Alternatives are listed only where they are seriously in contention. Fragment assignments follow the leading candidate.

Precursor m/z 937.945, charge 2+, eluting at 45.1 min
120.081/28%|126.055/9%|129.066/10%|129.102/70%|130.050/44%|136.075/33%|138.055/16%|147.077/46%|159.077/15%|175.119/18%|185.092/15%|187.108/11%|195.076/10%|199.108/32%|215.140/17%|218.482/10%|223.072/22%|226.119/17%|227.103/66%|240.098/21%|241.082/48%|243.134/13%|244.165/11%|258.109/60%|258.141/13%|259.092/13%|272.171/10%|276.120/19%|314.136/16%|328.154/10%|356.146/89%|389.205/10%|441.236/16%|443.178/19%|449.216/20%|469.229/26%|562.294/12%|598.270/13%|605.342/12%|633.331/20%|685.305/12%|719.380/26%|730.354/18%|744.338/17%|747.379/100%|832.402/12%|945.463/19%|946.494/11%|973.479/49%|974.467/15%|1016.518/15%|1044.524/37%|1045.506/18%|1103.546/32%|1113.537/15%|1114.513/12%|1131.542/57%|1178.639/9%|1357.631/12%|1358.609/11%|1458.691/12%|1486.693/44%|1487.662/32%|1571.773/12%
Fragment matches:
  147.077 y1 +Q
  276.120 y2 +E
  389.205 y3 +I
  744.338 y6 +PEE
  449.216 b3 +RYE
  562.294 b4 +I
  633.331 b5 +A
  747.379 b6 +N
  973.479 b8 +PE
  1044.524 b9 +A
  1131.542 b10 +S
  1357.631 b12 +PE
  1486.693 b13 +E
  129.066 y1-H2O
  130.050 y1-NH3
  258.109 y2-H2O
  259.092 y2-NH3
  730.354 b6-NH3
  1113.537 b10-H2O
  1114.513 b10-NH3
  605.342 a5
  719.380 a6
  1016.518 a9
  1103.546 a10
  1458.691 a13
  159.077 internal AS
  185.092 internal SP
  199.108 internal PE-CO
  215.140 internal EI-CO
  227.103 internal PE
  243.134 internal EI
  314.136 internal SPE
  356.146 internal PEE
  443.178 internal SPEE
  469.229 internal PEEI
  598.270 internal PEEIE
  136.075 imm. Y
Sequence: RYEIANPEASPEEIEQ 0.99
Calculated mass: 1873.8694 Da
Intensity explained: 69%
Backbone bonds with an ion: 11 of 15
Termini: one end was not made by the enzyme

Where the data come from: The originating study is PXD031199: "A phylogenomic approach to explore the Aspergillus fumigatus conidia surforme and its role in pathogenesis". Conditions of this sample: material: conidial surface peptides (trypsin shaving); medium: potato dextrose agar. Peptides were produced with trypsin as the protease. Run on Q Exactive HF.